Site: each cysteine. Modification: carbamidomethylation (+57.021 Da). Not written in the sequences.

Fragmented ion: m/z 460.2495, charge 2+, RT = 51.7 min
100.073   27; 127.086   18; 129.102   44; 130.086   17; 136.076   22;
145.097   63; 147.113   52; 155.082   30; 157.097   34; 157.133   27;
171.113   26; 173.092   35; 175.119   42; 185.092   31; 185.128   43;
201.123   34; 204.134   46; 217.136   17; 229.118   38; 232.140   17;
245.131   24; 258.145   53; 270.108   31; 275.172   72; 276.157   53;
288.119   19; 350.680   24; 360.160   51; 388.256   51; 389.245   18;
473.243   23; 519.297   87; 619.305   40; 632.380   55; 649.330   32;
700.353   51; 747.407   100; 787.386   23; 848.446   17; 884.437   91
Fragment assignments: 147.11 -> y1 +K; 204.13 -> y2 +G; 275.17 -> y3 +A; 388.26 -> y4 +L; 519.30 -> y5 +M; 632.38 -> y6 +I; 747.41 -> y7 +D; 173.09 -> b2 +AT; 288.12 -> b3 +D; 129.10 -> y1-H2O; 130.09 -> y1-NH3; 258.15 -> y3-NH3; 155.08 -> b2-H2O; 270.11 -> b3-H2O; 145.10 -> a2; 157.13 -> int. LA-CO; 185.13 -> int. LA; 201.12 -> int. DI-CO; 217.14 -> int. IM-CO; 229.12 -> int. DI; 245.13 -> int. IM; 360.16 -> int. DIM; 473.24 -> int. DIML
Potential peptides: {"ATDIMLAGK": "confident, 99%"}
Modified residues: none; Chemical formula: C39H70N10O13S; Precursor mass error: -0.0 ppm; Intensity explained: 64%; Backbone bonds with an ion: 7 of 8; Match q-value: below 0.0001; Stretches of unproven order: A1-T2

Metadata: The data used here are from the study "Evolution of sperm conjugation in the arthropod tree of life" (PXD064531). Sample conditions: organism: Cuerna striata; material: spermatostyles (pooled from several males); extract: SDS-PAGE gel slice, in-gel tryptic digest; fraction: gel slice 2. The digest was prepared with trypsin. Spectra from Orbitrap Fusion Lumos.